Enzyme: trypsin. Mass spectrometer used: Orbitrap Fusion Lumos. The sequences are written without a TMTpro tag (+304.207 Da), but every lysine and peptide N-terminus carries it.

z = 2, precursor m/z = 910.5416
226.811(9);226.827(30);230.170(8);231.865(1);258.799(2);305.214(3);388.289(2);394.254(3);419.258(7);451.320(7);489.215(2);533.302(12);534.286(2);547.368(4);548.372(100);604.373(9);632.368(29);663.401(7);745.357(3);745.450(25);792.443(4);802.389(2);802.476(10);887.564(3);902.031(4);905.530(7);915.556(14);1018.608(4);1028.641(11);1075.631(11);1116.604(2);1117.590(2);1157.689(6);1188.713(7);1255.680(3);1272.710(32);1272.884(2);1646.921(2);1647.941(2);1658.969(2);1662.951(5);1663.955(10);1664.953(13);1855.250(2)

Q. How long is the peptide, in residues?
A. 11 residues in total.

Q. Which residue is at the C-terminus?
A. Lysine (K).

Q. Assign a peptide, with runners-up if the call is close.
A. NNVIGLLEDPK
P(correct): 0.99

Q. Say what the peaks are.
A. cleaved tag = 305.214; b1+ = 419.258; y1+ = 451.320; b2+ = 533.302; y2+ = 548.372; a3+ = 604.373; b3+ = 632.368; y3+ = 663.401; b4+ = 745.450; y4+ = 792.443; b5+ = 802.476; a6+ = 887.564; precursor-NH3++ = 902.031; y5+ = 905.530; b6+ = 915.556; y6+ = 1018.608; b7+ = 1028.641; y7+ = 1075.631; b8+ = 1157.689; y8+ = 1188.713; b9-NH3+ = 1255.680; b9+ = 1272.710

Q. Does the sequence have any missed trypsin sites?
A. There are none.